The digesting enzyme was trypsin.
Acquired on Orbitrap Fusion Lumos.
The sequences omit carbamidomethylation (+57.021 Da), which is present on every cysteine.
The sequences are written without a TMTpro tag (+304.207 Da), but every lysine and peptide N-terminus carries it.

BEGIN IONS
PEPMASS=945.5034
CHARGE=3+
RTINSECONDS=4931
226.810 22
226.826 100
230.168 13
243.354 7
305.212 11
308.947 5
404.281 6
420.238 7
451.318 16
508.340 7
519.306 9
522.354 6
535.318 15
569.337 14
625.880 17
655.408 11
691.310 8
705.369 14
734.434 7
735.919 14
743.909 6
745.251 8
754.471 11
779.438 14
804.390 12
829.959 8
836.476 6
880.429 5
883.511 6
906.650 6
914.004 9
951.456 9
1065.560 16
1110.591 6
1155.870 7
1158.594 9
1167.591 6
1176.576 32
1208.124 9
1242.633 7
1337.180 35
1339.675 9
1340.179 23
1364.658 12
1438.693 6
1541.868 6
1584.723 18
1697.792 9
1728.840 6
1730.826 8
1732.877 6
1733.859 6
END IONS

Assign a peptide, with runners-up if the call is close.
DVADKLGYSTPQFISNWER
Estimated probability: 0.99
Alternatives: nothing close

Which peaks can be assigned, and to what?
  305.212 tag ion
  420.238 b1+
  519.306 b2+
  569.337 b5++
  625.880 b6++
  691.310 y5+
  705.369 b4+
  735.919 b8++
  779.438 b9++
  804.390 y6+
  829.959 b10++
  951.456 y7+
  1065.560 y15++
  1158.594 y17++
  1176.576 y9+
  1208.124 y18++
  1364.658 y11+
  1584.723 y13+

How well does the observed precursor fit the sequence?
The calculated m/z comes out at 945.5038, for an error of -0.4 ppm.

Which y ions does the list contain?
y5, y6, y7, y9, y11, y13, y15, y17 and y18.